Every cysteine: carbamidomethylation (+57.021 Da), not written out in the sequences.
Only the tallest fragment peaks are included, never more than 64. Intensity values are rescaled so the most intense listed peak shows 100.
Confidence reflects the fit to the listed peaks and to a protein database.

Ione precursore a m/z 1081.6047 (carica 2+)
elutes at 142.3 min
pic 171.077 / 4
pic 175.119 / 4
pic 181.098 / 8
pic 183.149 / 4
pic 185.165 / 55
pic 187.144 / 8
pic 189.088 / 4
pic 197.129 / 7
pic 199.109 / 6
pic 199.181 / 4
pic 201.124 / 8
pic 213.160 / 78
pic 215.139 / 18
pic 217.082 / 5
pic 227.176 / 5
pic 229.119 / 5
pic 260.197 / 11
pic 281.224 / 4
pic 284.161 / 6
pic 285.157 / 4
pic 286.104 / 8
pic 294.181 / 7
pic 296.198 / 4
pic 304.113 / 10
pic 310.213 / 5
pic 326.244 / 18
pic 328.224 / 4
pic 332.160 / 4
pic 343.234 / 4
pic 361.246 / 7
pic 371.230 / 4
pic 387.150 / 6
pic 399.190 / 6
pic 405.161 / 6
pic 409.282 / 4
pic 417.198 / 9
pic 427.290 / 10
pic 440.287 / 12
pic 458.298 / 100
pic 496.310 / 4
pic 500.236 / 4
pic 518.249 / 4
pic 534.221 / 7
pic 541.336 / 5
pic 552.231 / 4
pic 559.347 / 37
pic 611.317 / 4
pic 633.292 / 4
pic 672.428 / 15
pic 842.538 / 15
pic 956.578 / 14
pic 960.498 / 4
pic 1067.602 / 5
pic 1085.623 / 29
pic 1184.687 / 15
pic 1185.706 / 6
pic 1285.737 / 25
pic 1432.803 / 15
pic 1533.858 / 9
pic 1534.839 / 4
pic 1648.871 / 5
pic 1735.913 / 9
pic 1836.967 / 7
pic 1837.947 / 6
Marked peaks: 260.197 (y2), 361.246 (y3), 458.298 (y4), 559.347 (y5), 672.428 (y6), 842.538 (y8), 956.578 (y9), 1085.623 (y10), 1184.687 (y11), 1285.737 (y12), 1432.803 (y13), 1533.858 (y14), 1648.871 (y15), 1735.913 (y16), 1836.967 (y17), 213.160 (b2), 326.244 (b3), 427.290 (b4), 343.234 (y3-H2O), 440.287 (y4-H2O), 541.336 (y5-H2O), 1067.602 (y10-H2O), 409.282 (b4-H2O), 496.310 (b5-H2O), 960.498 (b9-H2O), 185.165 (a2), 171.077 (int(TS-H2O)), 181.098 (int(TP-H2O)), 187.144 (int(LT-CO)), 189.088 (int(TS)), 197.129 (int(LT-H2O)), 199.109 (int(TP)), 199.181 (int(IL-CO)), 201.124 (int(TV)), 215.139 (int(LT)), 217.082 (int(DT)), 227.176 (int(IL)), 229.119 (int(VE)), 285.157 (int(NGL)), 286.104 (int(TSD-H2O)), 304.113 (int(TSD)), 310.213 (int(ILT-H2O)), 328.224 (int(ILT)), 405.161 (int(TSDT)), 417.198 (int(LTSD))
Top hit: VILTSDTFTVENGLLTPTLK (0.99)
PTMs: none
Molecular formula: C98H164N22O32
Theoretical neutral mass: 2161.1882 Da
Bond coverage: 16 of 19
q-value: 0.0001
Organism: Caenorhabditis elegans
Precursor neutral mass: 2161.195 Da

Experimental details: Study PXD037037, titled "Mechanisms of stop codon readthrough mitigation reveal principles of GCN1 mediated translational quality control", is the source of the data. Organisms in this study: Caenorhabditis elegans and Homo sapiens. Cleavage enzyme: trypsin. The spectra come from Q Exactive HF, and fragmentation was by HCD.